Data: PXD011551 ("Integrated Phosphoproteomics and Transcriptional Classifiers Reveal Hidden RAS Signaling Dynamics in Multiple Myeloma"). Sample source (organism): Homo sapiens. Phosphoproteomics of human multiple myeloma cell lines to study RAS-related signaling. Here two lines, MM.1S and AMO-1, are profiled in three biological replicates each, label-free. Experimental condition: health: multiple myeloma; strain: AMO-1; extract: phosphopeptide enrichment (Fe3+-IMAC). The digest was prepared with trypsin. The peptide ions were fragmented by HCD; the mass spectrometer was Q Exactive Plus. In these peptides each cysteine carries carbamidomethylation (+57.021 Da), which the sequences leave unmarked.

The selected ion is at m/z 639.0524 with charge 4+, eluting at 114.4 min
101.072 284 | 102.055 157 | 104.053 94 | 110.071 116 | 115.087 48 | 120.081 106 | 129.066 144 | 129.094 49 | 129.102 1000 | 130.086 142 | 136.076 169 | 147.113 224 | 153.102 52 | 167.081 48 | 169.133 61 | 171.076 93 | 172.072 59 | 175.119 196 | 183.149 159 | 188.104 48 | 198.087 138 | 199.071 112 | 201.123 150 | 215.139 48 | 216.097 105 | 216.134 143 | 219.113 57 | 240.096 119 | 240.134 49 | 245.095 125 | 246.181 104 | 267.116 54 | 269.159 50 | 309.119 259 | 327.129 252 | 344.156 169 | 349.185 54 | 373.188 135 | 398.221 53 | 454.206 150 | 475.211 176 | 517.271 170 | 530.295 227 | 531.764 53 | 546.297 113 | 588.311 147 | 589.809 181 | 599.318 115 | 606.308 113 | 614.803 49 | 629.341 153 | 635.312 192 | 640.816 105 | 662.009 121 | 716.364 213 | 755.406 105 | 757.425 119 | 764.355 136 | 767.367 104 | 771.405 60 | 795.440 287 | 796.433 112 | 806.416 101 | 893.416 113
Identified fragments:
101.072: a1
104.053: imm(M)
129.102: y1-H2O
130.086: y1-NH3
147.113: y1
188.104: a2
198.087: b2-H2O
199.071: b2-NH3
216.097: b2
327.129: b3-NH3
344.156: b3
373.188: internal-PM[Oxidation]K
398.221: y8-H3PO4++
454.206: b4-H2O
530.295: y5
599.318: y6-H3PO4
795.440: y8-H3PO4
806.416: y15-H3PO4++
893.416: y8
Candidates, best first:
#1 QSQQPM[Oxidation]KPIS[Phospho]PVKDPVS[Phospho]PASQK - 90%
Error: +2.3 ppm | Matched intensity: 42% | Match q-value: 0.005 | Measured neutral mass: 2552.180 Da